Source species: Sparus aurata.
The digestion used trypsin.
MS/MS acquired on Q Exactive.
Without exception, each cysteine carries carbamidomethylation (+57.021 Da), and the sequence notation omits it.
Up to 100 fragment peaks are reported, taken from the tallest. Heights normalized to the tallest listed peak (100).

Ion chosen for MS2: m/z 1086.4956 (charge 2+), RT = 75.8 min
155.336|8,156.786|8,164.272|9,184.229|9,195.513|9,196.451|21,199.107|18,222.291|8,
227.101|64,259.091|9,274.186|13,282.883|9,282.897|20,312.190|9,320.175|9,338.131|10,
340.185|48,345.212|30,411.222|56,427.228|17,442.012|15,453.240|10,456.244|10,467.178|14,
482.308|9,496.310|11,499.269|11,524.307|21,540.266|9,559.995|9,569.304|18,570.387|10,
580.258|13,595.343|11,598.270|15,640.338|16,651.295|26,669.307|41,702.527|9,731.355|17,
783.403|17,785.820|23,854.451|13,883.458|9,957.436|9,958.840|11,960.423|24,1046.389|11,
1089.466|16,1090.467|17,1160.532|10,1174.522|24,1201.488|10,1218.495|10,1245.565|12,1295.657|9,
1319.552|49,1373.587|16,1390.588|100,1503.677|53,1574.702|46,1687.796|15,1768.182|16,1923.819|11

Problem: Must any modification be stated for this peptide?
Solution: No, none to report.

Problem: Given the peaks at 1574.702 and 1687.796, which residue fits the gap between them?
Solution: The distance between the peaks is 113.094, which fits the residue mass of leucine or isoleucine (L/I), 113.084.

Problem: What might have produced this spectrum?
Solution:
1) EEPELAIATEENQDEEPTK (confidence 98%)

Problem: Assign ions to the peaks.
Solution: y12 = 1390.588, int. EP = 227.101, int. PELA = 411.222, y13 = 1503.677, y11 = 1319.552, int. PEL = 340.185, y14 = 1574.702, b6 = 669.307, y3 = 345.212, b6-H2O = 651.295, y8 = 960.423, int. PELAI = 524.307, int. PT = 199.107, y9 iso1 = 1090.467, y9 = 1089.466, y15 = 1687.796, b5 = 598.270, b4-H2O = 467.178, b5-H2O = 580.258, int. PELAIA = 595.343, b3-H2O = 338.131, y10 = 1218.495, y4-H2O = 456.244, y10-NH3 = 1201.488, b2 = 259.091, y17 2+ = 957.436

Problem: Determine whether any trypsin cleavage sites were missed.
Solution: Zero.

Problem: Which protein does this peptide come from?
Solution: Transcription elongation regulator 1 (TCERG1, A0A671VSI0), residues 532 to 550.